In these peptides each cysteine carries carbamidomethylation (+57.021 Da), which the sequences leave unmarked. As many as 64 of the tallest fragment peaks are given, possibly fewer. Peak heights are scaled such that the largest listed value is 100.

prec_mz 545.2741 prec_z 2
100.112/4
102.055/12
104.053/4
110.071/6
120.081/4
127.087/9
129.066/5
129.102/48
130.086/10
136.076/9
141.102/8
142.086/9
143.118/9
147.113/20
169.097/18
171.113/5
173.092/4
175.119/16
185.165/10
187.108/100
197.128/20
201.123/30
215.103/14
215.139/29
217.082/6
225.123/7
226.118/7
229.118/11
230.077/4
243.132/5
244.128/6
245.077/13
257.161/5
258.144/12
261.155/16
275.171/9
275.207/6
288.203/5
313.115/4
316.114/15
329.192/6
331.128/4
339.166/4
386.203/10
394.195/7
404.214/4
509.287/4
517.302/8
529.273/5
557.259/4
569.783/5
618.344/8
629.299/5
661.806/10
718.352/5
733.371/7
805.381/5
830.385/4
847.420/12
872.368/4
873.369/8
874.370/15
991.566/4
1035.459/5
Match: ELNDTLEQK (0.99)
Elemental formula: C45H76N12O19 | Calculated mass: 1088.5350 Da | Precursor mass error: -1.2 ppm | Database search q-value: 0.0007
Peak annotations:
y1-H2O 129.102
a2 215.139
y1 147.113
y7 847.420
a1 102.055
y2-NH3 258.144
y1-NH3 130.086
y3-H2O 386.203
y2 275.171
y5 618.344
y4 517.302
b2-H2O 225.123
y6 733.371
y2-H2O 257.161
b2 243.132
y3 404.214
b3-H2O 339.166
y7-NH3 830.385

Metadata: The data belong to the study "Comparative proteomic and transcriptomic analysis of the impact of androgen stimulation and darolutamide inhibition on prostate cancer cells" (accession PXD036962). Material from Homo sapiens was analysed. Recorded for this sample: strain: VCaP; material: prostate cancer cell line. Enzyme: trypsin. MS2 spectra: HCD, acquired on Q Exactive Plus.